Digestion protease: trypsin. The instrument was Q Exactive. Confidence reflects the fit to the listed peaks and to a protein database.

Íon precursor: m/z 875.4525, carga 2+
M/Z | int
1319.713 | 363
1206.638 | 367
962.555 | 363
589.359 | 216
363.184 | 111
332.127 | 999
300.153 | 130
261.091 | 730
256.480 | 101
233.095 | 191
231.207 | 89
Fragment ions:
  332.127 b3
  261.091 b2
  1206.638 y10
  1319.713 y11
  962.555 y8
  589.359 y5
  233.095 a2
  300.153 int(EAV)
  363.184 y3
Proposed peptides:
1. MEAVLDEPYILLTDK: 99%
Mods: none
Chemical formula: C79H128N16O26S
Calculated mass: 1748.8906 Da
Precursor mass error: -0.1 ppm
Intensity explained: 95%
Cleavages seen: 7 of 14
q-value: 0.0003
Order not fixed by the main ion series: M1-E2, D6-E7, P8-I10, T13-K15